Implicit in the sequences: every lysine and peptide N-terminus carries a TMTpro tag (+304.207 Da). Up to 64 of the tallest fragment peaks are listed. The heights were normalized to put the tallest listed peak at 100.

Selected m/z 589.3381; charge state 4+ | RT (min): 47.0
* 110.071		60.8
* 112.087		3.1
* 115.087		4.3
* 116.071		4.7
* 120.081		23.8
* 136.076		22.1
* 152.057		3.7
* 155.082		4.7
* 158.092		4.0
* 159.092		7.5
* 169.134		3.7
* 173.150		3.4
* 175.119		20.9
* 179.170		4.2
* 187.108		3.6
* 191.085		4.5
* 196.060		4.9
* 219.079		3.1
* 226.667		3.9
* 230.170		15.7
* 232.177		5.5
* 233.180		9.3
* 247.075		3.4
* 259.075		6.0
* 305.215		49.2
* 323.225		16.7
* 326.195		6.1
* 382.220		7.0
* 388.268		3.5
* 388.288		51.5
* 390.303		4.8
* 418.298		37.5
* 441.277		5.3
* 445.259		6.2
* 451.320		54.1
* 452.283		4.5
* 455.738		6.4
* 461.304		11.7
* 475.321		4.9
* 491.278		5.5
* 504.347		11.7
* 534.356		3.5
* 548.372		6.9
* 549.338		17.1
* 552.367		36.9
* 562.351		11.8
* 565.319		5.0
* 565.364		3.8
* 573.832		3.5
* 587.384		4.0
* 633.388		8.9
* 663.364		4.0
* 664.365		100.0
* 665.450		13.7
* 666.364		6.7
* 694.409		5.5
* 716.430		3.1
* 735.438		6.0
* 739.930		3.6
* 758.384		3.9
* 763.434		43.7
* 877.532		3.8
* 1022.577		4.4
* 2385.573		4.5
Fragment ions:
m/z 305.215: tag ion
m/z 390.303: a1
m/z 418.298: b1
m/z 451.320: y1
m/z 534.356: y2-H2O
m/z 549.338: b2
m/z 552.367: y2
m/z 633.388: AKE internal
m/z 664.365: b3
m/z 665.450: y3
m/z 735.438: a4
m/z 763.434: b4
m/z 877.532: y5-CH4SO
Peptide: LMDVM(+15.99)AKEM(+15.99)LTK (99%)
Mods: oxidation on M5 and oxidation on M9; Formula: C84[13C]21H183N17[15N]6O29S3; Calculated monoisotopic mass: 2353.3241 Da; Share of listed intensity explained: 46%; Backbone bonds with an ion: 7 of 11; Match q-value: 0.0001; Protein's organism: Homo sapiens

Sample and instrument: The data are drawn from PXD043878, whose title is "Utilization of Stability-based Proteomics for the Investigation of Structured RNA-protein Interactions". Sample: Homo sapiens. Recorded for this sample: strain: LNCaP; material: nuclear lysate. The peptides result from digestion with trypsin. MS/MS on Orbitrap Exploris 480, fragmentation by HCD.